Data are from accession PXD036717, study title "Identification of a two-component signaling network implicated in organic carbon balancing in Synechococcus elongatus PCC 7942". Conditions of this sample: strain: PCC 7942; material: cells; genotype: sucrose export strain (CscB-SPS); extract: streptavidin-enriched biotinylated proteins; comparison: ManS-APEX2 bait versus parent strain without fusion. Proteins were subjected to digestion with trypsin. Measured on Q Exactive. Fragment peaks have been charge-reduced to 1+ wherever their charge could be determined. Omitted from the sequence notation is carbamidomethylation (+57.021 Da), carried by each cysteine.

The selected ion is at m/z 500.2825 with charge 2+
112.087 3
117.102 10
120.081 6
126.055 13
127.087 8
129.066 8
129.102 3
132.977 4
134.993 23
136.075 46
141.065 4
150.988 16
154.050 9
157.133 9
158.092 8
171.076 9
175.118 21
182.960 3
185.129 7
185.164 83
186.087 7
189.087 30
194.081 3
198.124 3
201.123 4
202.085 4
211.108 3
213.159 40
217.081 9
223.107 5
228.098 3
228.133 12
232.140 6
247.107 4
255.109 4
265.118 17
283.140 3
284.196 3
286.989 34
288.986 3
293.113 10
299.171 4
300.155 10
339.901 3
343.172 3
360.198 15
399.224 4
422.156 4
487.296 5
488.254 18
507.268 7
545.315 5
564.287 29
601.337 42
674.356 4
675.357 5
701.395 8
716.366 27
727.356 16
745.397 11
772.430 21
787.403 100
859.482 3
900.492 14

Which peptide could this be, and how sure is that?
VLADIQQGR
Conf.: 99%

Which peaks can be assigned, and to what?
175.118 = y1, 232.140 = y2, 360.198 = y3, 488.254 = y4, 601.337 = y5, 716.366 = y6, 787.403 = y7, 900.492 = y8, 213.159 = b2, 284.196 = b3, 399.224 = b4, 158.092 = y1-NH3, 343.172 = y3-NH3, 185.164 = a2, 157.133 = internal LA-CO, 185.129 = internal LA, 186.087 = internal QG, 300.155 = internal LAD, 112.087 = R-NH3 immonium

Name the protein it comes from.
Ketol-acid reductoisomerase (NADP(+)) (ilvC, Q31MY7), residues 278 to 286 (shared; other genes: 1).